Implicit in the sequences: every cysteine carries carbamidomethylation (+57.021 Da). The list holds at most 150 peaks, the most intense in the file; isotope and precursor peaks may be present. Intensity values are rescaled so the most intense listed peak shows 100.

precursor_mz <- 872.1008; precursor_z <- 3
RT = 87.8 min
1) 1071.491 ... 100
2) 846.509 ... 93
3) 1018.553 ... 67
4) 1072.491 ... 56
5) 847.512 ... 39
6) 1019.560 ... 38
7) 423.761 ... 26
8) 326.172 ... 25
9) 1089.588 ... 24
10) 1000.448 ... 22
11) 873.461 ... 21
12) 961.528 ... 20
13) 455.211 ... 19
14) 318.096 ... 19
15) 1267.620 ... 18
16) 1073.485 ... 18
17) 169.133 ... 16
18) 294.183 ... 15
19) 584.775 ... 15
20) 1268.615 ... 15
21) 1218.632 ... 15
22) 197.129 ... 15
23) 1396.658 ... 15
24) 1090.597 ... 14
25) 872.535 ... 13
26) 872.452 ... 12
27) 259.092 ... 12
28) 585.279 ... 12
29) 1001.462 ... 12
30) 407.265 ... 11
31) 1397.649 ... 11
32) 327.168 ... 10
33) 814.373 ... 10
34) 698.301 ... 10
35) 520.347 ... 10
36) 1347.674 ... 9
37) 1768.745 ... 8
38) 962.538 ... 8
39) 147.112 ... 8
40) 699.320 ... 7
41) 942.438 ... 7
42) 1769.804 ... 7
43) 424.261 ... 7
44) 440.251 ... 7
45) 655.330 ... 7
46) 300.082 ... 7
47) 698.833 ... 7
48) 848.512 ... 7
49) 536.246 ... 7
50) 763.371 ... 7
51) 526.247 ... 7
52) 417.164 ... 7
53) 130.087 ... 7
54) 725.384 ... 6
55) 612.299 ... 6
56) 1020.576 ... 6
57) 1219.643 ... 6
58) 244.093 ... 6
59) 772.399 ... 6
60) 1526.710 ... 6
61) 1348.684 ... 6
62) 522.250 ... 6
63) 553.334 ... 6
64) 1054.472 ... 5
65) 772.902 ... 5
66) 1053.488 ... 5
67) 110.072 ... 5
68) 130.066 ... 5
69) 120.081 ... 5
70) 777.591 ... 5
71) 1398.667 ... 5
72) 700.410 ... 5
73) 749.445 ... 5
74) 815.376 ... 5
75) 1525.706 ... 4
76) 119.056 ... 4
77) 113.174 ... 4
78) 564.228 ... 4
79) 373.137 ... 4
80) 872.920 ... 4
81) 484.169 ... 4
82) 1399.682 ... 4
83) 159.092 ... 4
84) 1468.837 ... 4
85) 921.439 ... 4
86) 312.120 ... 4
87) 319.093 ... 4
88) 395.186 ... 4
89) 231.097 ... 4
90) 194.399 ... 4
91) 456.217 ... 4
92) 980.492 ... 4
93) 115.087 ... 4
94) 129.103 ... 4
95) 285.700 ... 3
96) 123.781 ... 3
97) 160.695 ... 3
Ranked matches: {"DSDVFLHWAPVEEAGDPTQILFK": "99%"}
Explained intensity: 81%
Bond coverage: 18 of 22
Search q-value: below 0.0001
Source protein: TBC1 domain family member 17 (Tbc1d17, Q8BYH7)
Organism: Mus musculus
Precursor neutral mass: 2613.281 Da
Stretches of unproven order: D1-D3, L6-H7, T18-Q19
Assignments: 147.112: y1 | 294.183: y2 | 407.265: y3 | 520.347: y4 | 749.445: y6 | 846.509: y7 | 423.761: y7++ | 961.528: y8 | 1018.553: y9 | 1089.588: y10 | 1218.632: y11 | 1347.674: y12 | 772.399: y14++ | 318.096: b3 | 417.164: b4 | 564.228: b5 | 814.373: b7 | 1000.448: b8 | 1071.491: b9 | 536.246: b9++ | 584.775: b10++ | 1267.620: b11 | 1396.658: b12 | 698.833: b12++ | 1525.706: b13 | 1768.745: b16 | 129.103: y1-H2O | 130.087: y1-NH3 | 300.082: b3-H2O | 1053.488: b9-H2O | 169.133: internal PV-CO | 197.129: internal PV | 231.097: internal EE-CO | 244.093: internal AGD | 259.092: internal EE | 326.172: internal PVE | 327.168: internal PTQ | 373.137: internal EAGD | 395.186: internal HWA | 440.251: internal PTQI | 455.211: internal PVEE | 526.247: internal PVEEA | 553.334: internal PTQIL | 110.072: Imm-H | 120.081: Imm-F | 159.092: Imm-W | 424.261: y7++ isotope | 456.217: internal PVEE isotope | 585.279: b10++ isotope | 772.902: y14++ isotope | 815.376: b7 isotope | 847.512: y7 isotope | 848.512: y7 2nd isotope | 962.538: y8 isotope | 1019.560: y9 isotope | 1072.491: b9 isotope | 1090.597: y10 isotope | 1219.643: y11 isotope | 1268.615: b11 isotope | 1348.684: y12 isotope | 1397.649: b12 isotope | 1526.710: b13 isotope

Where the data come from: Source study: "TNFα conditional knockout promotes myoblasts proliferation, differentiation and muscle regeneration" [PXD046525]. The origin of the sample is Mus musculus. The sample: material: primary myoblasts; genotype: floxed control (Tnf flox); time: 2 days differentiation; extract: nuclear protein fraction. Peptides were produced with trypsin as the protease. For these measurements the instrument was Orbitrap Exploris 480 and fragmentation was done by HCD.